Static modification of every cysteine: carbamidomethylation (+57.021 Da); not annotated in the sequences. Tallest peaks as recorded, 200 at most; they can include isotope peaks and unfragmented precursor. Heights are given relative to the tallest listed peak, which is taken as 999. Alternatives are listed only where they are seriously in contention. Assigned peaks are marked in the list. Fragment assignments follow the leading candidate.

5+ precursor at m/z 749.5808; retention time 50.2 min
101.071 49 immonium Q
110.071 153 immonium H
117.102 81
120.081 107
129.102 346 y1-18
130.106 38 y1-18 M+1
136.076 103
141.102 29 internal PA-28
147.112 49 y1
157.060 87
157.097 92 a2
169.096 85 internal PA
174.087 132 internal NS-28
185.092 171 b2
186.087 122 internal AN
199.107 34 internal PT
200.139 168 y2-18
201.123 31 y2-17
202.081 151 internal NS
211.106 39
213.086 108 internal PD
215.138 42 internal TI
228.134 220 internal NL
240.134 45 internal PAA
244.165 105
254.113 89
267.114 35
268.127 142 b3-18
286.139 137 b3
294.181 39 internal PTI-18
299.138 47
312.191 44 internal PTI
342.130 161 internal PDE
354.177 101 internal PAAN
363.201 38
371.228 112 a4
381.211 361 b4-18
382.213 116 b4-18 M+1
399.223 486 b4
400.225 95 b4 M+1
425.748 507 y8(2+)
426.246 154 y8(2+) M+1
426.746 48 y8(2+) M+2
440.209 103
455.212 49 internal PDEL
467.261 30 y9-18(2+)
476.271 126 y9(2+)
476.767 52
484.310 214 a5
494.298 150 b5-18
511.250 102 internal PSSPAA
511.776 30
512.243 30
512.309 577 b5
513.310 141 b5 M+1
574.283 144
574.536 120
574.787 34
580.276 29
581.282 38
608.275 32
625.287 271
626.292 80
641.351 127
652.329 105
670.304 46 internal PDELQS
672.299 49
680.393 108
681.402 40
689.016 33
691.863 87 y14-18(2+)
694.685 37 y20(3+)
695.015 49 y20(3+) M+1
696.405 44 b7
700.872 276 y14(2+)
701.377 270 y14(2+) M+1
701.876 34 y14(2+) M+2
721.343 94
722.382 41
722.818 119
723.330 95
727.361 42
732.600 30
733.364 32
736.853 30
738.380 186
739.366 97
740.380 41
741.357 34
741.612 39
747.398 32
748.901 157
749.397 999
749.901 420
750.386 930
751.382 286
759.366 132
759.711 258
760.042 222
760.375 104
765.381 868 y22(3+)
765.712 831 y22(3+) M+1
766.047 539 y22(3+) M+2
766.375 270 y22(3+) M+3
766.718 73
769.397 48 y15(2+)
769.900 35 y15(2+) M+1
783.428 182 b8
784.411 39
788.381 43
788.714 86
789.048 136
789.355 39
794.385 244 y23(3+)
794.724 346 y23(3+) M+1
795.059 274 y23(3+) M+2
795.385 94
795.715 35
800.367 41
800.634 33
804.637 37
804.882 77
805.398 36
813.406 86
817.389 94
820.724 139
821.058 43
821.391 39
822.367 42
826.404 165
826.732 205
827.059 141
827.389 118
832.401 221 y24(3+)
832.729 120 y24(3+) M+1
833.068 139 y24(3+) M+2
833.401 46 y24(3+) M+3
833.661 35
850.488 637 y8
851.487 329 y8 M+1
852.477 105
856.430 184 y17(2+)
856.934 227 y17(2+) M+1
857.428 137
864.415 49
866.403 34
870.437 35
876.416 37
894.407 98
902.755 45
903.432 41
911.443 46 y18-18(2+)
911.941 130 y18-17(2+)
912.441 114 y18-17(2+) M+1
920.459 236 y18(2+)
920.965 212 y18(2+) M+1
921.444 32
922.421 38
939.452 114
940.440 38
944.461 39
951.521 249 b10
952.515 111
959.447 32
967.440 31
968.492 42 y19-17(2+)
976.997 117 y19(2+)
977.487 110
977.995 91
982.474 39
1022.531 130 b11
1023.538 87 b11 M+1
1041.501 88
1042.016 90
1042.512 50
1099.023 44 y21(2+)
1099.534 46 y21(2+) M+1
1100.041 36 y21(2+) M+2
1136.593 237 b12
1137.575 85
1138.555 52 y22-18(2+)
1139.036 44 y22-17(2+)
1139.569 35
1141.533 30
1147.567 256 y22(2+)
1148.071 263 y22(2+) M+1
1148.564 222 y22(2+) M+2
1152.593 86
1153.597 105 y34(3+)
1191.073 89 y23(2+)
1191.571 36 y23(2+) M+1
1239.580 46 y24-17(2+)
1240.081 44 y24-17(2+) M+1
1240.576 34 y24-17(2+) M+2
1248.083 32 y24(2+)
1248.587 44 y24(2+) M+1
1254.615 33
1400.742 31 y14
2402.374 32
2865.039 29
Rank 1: SPTIIPSSPAANLNSPDELQSSHPSAGHTPGPQRPAK
Conf.: 0.99
Lower-ranked matches: none
Modified residues: none | Theoretical neutral mass: 3742.8663 Da | Precursor mass error: +0.3 ppm | Intensity explained: 60% | Cleavages seen: 22 of 36 | Source protein: Protein Flattop (CFAP126, Q5VTH2) | Precursor neutral mass: 3742.868 Da | Order not shown by the fragments: S1-P2, P6-S7, P9-A10, P24-H28, P30-A36

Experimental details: The material is from Homo sapiens. Conditions of this sample: material: ejaculated spermatozoa. Digestion of the proteins employed trypsin. Fragmentation used: HCD.